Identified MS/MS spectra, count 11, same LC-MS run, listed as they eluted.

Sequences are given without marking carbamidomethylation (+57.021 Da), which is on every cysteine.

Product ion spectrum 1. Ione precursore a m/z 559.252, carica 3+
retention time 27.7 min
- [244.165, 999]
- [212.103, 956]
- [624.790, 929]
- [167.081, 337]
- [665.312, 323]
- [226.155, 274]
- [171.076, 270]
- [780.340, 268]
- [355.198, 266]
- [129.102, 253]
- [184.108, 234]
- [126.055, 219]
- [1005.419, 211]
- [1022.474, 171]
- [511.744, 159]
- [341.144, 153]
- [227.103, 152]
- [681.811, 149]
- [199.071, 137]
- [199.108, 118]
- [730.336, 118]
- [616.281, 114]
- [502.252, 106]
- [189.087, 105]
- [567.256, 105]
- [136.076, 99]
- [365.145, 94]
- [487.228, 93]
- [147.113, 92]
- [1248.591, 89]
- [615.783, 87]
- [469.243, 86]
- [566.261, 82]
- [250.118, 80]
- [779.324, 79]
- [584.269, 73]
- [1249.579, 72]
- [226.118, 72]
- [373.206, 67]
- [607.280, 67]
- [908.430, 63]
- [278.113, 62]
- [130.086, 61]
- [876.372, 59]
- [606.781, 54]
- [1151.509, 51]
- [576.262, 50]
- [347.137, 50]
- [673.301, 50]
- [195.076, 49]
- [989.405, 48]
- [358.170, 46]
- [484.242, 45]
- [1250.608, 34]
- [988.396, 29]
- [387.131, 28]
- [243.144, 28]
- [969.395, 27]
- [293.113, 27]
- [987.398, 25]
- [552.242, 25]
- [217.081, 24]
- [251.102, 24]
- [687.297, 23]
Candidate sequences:
1) ESPNPENKDYEEPK, probability 99%
Chemical formula: C71H106N18O29; Bonds covered: 12 of 13; Species: Homo sapiens; Order not shown by the fragments: E1-S2
Interpreted peaks: 147.113 [y1], 244.165 [y2], 373.206 [y3], 502.252 [y4], 665.312 [y5], 780.340 [y6], 908.430 [y7], 1022.474 [y8], 511.744 [y8++], 1151.509 [y9], 576.262 [y9++], 624.790 [y10++], 681.811 [y11++], 730.336 [y12++], 487.228 [y12+++], 217.081 [b2], 129.102 [y1-H2O], 130.086 [y1-NH3], 226.155 [y2-H2O], 355.198 [y3-H2O], 484.242 [y4-H2O], 567.256 [y9-H2O++], 615.783 [y10-H2O++], 616.281 [y10-NH3++], 673.301 [y11-NH3++], 199.071 [b2-H2O], 189.087 [a2], 184.108 [internal-PN-CO], 199.108 [internal-PE-CO], 212.103 [internal-PN], 227.103 [internal-PE], 243.144 [internal-NK], 293.113 [internal-YE], 341.144 [internal-NPE], 358.170 [internal-NKD], 552.242 [internal-PNPEN], 584.269 [internal-PENKD], 136.076 [Y immonium]

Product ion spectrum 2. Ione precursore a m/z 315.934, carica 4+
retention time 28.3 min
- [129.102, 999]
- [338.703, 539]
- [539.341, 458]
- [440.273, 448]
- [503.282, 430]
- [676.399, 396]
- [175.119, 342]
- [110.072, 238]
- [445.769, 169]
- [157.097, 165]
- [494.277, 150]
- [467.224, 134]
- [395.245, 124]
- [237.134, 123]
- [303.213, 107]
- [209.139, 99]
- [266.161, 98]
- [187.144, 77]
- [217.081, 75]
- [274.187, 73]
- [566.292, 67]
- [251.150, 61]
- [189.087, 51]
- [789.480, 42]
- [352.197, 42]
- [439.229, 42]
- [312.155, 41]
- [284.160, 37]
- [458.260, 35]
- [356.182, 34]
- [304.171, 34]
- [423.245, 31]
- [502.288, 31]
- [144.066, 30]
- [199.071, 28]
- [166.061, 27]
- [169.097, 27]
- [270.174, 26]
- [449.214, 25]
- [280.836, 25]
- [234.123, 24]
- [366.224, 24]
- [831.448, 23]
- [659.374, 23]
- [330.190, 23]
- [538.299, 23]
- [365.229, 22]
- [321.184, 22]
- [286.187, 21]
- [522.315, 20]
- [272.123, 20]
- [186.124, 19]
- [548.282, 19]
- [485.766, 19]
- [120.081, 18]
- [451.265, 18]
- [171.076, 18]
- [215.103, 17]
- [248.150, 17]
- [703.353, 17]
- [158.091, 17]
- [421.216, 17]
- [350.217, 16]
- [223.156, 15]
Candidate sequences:
1) VGVDTIHVHKR, probability 99%
Chemical formula: C55H93N19O15; Bonds covered: 9 of 10; Species: Homo sapiens; Order not shown by the fragments: V1-G2
Interpreted peaks: 175.119 [y1], 303.213 [y2], 440.273 [y3], 539.341 [y4], 270.174 [y4++], 676.399 [y5], 338.703 [y5++], 789.480 [y6], 395.245 [y6++], 445.769 [y7++], 503.282 [y8++], 157.097 [b2], 158.091 [y1-NH3], 286.187 [y2-NH3], 423.245 [y3-NH3], 522.315 [y4-NH3], 659.374 [y5-NH3], 330.190 [y5-NH3++], 494.277 [y8-H2O++], 129.102 [a2], 189.087 [internal-DT-CO], 199.071 [internal-DT-H2O], 209.139 [internal-HV-CO], 215.103 [internal-VD], 217.081 [internal-DT], 223.156 [internal-IH-CO], 237.134 [internal-HV], 251.150 [internal-IH], 266.161 [internal-HK], 272.123 [internal-GVD], 350.217 [internal-IHV], 352.197 [internal-TIH], 365.229 [internal-VHK], 451.265 [internal-TIHV], 467.224 [internal-DTIH], 502.288 [internal-HVHK], 110.072 [H immonium]

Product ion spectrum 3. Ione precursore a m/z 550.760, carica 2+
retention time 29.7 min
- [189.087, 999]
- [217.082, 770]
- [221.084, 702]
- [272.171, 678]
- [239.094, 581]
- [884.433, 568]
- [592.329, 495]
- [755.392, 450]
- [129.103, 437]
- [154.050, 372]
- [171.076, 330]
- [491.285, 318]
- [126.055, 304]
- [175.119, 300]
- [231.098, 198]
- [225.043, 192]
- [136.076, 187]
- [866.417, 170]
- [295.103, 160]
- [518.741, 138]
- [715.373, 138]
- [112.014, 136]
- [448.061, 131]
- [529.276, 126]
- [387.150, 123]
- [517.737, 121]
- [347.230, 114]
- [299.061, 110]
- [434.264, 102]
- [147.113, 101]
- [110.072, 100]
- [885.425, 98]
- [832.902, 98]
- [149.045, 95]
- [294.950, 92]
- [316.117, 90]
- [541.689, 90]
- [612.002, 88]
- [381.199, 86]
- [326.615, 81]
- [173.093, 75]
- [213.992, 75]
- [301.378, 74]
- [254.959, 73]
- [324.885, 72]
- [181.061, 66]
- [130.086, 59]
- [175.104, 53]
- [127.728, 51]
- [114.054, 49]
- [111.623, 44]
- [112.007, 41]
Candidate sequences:
1) SEEYTGSSLK, probability 99%
Chemical formula: C46H73N11O20; Bonds covered: 7 of 9; Species: Homo sapiens; Order not shown by the fragments: S1-E2, S8-L9
Interpreted peaks: 147.113 [y1], 347.230 [y3], 434.264 [y4], 491.285 [y5], 592.329 [y6], 755.392 [y7], 884.433 [y8], 217.082 [b2], 129.103 [y1-H2O], 130.086 [y1-NH3], 866.417 [y8-H2O], 189.087 [a2], 136.076 [Y immonium]

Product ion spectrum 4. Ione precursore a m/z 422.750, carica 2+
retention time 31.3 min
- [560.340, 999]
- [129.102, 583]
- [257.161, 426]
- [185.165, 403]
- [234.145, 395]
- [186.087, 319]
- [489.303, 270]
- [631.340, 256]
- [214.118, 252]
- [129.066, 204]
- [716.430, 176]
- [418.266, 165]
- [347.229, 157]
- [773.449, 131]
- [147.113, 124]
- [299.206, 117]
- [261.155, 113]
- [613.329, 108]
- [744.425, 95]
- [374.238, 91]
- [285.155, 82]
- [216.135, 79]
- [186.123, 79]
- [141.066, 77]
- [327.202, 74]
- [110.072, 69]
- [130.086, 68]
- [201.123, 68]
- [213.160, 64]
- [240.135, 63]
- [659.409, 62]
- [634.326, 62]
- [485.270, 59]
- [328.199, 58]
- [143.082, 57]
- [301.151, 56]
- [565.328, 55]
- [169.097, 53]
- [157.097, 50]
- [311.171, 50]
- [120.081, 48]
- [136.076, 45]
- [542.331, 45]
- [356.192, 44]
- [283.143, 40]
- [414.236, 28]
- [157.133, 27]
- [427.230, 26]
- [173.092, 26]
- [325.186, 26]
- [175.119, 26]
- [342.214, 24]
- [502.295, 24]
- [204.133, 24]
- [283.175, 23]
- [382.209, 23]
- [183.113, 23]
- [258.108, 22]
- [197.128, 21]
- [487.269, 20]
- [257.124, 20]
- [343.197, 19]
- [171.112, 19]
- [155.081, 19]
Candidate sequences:
1) AGGVAAAISK, probability 90%
Chemical formula: C36H65N11O12; Bonds covered: 9 of 9; Species: Homo sapiens; Order not shown by the fragments: none
Interpreted peaks: 147.113 [y1], 234.145 [y2], 347.229 [y3], 418.266 [y4], 489.303 [y5], 560.340 [y6], 659.409 [y7], 716.430 [y8], 773.449 [y9], 129.066 [b2], 186.087 [b3], 285.155 [b4], 356.192 [b5], 427.230 [b6], 129.102 [y1-H2O], 130.086 [y1-NH3], 216.135 [y2-H2O], 542.331 [y6-H2O], 257.161 [a4], 328.199 [a5], 414.236 [precursor-NH3++], 143.082 [internal-AA], 157.097 [internal-GV], 171.112 [internal-VA], 183.113 [internal-IS-H2O], 201.123 [internal-IS], 214.118 [internal-GGV], 327.202 [internal-AAAI], 343.197 [internal-AAIS]

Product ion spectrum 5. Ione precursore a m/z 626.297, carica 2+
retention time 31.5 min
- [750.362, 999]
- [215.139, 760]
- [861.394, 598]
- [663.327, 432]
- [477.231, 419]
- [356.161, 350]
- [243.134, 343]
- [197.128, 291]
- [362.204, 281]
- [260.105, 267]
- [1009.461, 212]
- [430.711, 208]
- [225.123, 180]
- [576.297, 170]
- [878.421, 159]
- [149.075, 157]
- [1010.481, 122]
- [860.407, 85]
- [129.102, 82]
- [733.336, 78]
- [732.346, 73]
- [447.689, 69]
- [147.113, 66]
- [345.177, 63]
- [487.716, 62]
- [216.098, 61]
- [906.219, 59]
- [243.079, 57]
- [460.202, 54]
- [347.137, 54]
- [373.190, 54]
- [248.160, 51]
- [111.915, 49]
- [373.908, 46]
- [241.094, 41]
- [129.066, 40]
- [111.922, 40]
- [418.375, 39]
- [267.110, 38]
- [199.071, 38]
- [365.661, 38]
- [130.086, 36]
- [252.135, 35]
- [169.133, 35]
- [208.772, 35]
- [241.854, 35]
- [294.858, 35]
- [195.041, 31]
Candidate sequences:
1) ELMQSSVDNTK, probability 99%
Chemical formula: C50H86N14O21S; Bonds covered: 9 of 10; Species: Homo sapiens; Order not shown by the fragments: E1-L2
Interpreted peaks: 147.113 [y1], 248.160 [y2], 362.204 [y3], 477.231 [y4], 576.297 [y5], 663.327 [y6], 750.362 [y7], 878.421 [y8], 1009.461 [y9], 243.134 [b2], 129.102 [y1-H2O], 130.086 [y1-NH3], 345.177 [y3-NH3], 460.202 [y4-NH3], 732.346 [y7-H2O], 733.336 [y7-NH3], 860.407 [y8-H2O], 861.394 [y8-NH3], 430.711 [y8-H2O++], 225.123 [b2-H2O], 356.161 [b3-H2O], 215.139 [a2], 216.098 [internal-QS], 260.105 [internal-MQ], 347.137 [internal-MQS], 373.190 [internal-LMQ]

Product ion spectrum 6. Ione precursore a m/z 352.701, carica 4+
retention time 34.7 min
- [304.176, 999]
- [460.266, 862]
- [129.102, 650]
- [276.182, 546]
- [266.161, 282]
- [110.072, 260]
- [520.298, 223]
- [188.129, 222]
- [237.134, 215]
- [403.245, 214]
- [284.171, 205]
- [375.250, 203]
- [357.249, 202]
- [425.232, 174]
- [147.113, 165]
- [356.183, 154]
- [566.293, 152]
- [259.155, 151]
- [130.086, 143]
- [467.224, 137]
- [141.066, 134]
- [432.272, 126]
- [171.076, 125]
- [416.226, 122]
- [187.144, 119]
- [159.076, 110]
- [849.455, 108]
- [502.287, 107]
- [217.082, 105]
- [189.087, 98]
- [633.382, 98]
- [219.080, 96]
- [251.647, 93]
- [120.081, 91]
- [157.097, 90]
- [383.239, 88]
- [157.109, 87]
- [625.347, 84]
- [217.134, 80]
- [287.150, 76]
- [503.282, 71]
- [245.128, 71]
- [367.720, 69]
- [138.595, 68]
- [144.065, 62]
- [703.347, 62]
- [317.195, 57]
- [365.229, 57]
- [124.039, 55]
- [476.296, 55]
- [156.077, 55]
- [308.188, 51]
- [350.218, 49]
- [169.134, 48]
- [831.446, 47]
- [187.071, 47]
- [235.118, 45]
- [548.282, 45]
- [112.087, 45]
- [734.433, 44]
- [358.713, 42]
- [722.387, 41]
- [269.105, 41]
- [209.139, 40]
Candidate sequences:
1) [+43.0058]-LFVGVDTIHVHK, probability 90%
Chemical formula: C65H102N18O17; Bonds covered: 9 of 11; Species: Homo sapiens; Order not shown by the fragments: F2-V3, G4-V5
Interpreted peaks: 147.113 [y1], 284.171 [y2], 383.239 [y3], 520.298 [y4], 633.382 [y5], 317.195 [y5++], 734.433 [y6], 367.720 [y6++], 849.455 [y7], 425.232 [y7++], 503.282 [y9++], 157.097 [b1], 130.086 [y1-NH3], 266.161 [y2-H2O], 365.229 [y3-H2O], 502.287 [y4-H2O], 358.713 [y6-H2O++], 831.446 [y7-H2O], 416.226 [y7-H2O++], 129.102 [a1], 350.218 [internal-IHV], 467.224 [internal-DTIH], 110.072 [H immonium], 120.081 [F immonium]

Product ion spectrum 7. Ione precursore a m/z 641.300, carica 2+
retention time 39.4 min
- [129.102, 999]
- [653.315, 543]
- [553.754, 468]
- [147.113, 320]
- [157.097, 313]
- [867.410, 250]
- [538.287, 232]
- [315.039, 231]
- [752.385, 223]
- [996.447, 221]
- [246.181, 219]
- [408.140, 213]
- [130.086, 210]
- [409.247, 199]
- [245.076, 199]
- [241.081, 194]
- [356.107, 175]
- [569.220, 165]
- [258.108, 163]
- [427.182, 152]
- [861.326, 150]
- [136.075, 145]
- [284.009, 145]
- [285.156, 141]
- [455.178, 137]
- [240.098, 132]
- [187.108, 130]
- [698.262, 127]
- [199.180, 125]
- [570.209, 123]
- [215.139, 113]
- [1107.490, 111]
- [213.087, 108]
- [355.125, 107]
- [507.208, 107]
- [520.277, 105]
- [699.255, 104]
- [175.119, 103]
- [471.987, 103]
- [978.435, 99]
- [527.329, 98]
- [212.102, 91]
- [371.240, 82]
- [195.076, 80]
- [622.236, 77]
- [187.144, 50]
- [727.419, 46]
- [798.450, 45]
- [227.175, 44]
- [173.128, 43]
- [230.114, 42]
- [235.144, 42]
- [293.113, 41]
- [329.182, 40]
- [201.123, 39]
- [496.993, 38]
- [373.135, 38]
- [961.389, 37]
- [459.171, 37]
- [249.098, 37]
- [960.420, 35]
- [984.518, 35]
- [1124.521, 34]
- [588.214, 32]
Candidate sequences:
1) GVQEDVDEYVK via the M+1 peak, probability 90%
Chemical formula: C55H85N13O22; Bonds covered: 9 of 10; Species: Homo sapiens; Order not shown by the fragments: G1-V2
Interpreted peaks: 147.113 [y1], 246.181 [y2], 409.247 [y3], 538.287 [y4], 653.315 [y5], 752.385 [y6], 867.410 [y7], 996.447 [y8], 1124.521 [y9], 157.097 [b2], 285.156 [b3], 130.086 [y1-NH3], 520.277 [y4-H2O], 978.435 [y8-H2O], 1107.490 [y9-NH3], 553.754 [y9-H2O++], 129.102 [a2], 230.114 [internal-QE-CO], 240.098 [internal-QE-H2O], 245.076 [internal-ED], 258.108 [internal-QE], 293.113 [internal-EY], 355.125 [internal-QED-H2O], 373.135 [internal-QED], 408.140 [internal-DEY], 459.171 [internal-EDVD], 507.208 [internal-VDEY], 136.075 [Y immonium]

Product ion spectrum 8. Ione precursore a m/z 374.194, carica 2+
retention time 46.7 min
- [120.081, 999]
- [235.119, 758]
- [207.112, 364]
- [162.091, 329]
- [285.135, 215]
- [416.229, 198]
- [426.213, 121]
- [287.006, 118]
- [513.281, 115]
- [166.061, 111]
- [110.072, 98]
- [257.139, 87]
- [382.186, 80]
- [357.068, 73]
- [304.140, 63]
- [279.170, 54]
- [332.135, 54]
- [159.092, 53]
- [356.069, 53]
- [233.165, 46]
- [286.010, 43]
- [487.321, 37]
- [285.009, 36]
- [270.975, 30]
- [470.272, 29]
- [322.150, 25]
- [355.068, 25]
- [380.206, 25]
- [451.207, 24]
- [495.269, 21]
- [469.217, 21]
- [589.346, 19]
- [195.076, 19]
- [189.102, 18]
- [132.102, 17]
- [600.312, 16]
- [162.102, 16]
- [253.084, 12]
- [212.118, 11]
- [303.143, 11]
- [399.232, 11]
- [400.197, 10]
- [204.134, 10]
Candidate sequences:
1) FSPHFL, probability 98%
Chemical formula: C38H50N8O8; Bonds covered: 5 of 5; Order not shown by the fragments: none
Interpreted peaks: 132.102 [y1], 279.170 [y2], 416.229 [y3], 513.281 [y4], 600.312 [y5], 469.217 [b4], 495.269 [y4-H2O], 451.207 [b4-H2O], 207.112 [a2], 235.119 [internal-PH], 257.139 [internal-HF-CO], 285.135 [internal-HF], 304.140 [internal-SPH-H2O], 322.150 [internal-SPH], 382.186 [internal-PHF], 110.072 [H immonium], 120.081 [F immonium]

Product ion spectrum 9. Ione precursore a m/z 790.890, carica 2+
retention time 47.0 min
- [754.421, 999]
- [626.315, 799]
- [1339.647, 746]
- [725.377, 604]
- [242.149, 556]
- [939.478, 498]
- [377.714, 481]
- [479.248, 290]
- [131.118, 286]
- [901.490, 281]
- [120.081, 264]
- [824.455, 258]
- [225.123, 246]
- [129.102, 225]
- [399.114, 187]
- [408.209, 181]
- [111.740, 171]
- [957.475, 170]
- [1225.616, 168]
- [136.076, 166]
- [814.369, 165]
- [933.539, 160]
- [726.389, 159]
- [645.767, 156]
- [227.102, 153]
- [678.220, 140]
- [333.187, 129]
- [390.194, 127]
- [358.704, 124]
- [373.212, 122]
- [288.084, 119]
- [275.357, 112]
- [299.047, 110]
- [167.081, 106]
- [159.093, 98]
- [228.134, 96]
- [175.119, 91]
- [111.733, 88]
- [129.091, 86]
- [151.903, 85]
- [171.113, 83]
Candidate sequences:
1) LQDGDLDVVFASSSK, probability 99%
Chemical formula: C68H109N17O26; Bonds covered: 7 of 14; Species: Homo sapiens; Order not shown by the fragments: L1-Q2, D3-L6, S12-K15
Interpreted peaks: 408.209 [y4], 479.248 [y5], 626.315 [y6], 725.377 [y7], 824.455 [y8], 939.478 [y9], 1339.647 [y13], 242.149 [b2], 129.102 [y1-H2O], 390.194 [y4-H2O], 225.123 [b2-NH3], 288.084 [internal-DGD], 120.081 [F immonium]

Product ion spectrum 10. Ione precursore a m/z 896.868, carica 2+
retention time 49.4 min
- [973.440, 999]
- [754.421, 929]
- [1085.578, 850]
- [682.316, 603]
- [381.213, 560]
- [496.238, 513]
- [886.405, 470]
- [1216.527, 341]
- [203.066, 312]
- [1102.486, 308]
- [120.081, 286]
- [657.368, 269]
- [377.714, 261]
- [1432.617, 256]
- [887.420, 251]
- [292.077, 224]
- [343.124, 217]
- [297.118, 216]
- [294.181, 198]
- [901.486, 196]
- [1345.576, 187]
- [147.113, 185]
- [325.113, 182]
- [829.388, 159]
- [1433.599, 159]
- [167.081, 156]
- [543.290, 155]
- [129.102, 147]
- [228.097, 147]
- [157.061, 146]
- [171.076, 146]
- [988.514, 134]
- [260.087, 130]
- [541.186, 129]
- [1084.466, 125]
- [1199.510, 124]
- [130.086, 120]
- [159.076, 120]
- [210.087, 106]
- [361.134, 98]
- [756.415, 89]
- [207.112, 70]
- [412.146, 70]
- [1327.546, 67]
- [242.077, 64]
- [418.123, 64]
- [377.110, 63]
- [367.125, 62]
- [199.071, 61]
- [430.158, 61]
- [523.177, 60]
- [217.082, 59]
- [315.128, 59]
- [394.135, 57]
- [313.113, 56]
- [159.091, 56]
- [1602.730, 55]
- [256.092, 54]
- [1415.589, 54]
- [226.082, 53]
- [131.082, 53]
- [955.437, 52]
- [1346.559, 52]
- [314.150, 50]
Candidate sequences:
1) SDGTSENESGFWDSFK, probability 99%
Chemical formula: C77H105N19O31; Bonds covered: 14 of 15; Species: Homo sapiens; Order not shown by the fragments: S1-D2
Interpreted peaks: 147.113 [y1], 294.181 [y2], 381.213 [y3], 496.238 [y4], 682.316 [y5], 829.388 [y6], 886.405 [y7], 973.440 [y8], 1102.486 [y9], 1216.527 [y10], 1345.576 [y11], 1432.617 [y12], 203.066 [b2], 260.087 [b3], 361.134 [b4], 129.102 [y1-H2O], 130.086 [y1-NH3], 955.437 [y8-H2O], 1084.466 [y9-H2O], 1199.510 [y10-NH3], 1327.546 [y11-H2O], 1415.589 [y12-NH3], 242.077 [b3-H2O], 343.124 [b4-H2O], 430.158 [b5-H2O], 131.082 [internal-GT-CO], 159.076 [internal-GT], 199.071 [internal-SE-H2O], 217.082 [internal-SE], 120.081 [F immonium], 159.091 [W immonium]

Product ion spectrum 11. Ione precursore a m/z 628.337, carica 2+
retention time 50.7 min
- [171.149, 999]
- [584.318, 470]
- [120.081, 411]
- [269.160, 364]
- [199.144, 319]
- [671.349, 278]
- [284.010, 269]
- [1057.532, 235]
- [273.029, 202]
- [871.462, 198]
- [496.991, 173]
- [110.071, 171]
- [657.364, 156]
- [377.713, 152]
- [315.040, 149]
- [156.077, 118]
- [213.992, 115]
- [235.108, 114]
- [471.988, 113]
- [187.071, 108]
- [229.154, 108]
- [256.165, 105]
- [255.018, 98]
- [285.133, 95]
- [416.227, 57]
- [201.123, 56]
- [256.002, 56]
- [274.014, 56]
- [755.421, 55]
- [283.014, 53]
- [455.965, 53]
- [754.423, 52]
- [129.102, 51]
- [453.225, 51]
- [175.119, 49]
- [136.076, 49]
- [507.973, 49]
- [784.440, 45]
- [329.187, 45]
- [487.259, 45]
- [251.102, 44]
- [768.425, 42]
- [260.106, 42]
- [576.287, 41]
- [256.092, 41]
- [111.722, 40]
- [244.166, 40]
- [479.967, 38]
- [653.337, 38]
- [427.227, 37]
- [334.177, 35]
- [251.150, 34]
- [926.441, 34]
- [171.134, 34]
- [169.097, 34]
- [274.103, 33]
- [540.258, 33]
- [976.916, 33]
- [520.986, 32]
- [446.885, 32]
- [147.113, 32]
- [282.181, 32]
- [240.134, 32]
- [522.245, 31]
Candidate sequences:
1) VVGESLSPAFHL, probability 99%
Chemical formula: C58H90N14O17; Bonds covered: 9 of 11; Species: Homo sapiens; Order not shown by the fragments: H11-L12
Interpreted peaks: 269.160 [y2], 416.227 [y3], 487.259 [y4], 584.318 [y5], 671.349 [y6], 784.440 [y7], 871.462 [y8], 1057.532 [y10], 199.144 [b2], 256.165 [b3], 251.150 [y2-H2O], 653.337 [y6-H2O], 427.227 [y8-H2O++], 171.149 [a2], 169.097 [internal-PA], 187.071 [internal-GE], 201.123 [internal-SL], 256.092 [internal-GES-H2O], 274.103 [internal-GES], 285.133 [internal-FH], 453.225 [internal-PAFH], 110.071 [H immonium], 120.081 [F immonium]

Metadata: Material from Homo sapiens was analysed. Fragmentation used: HCD.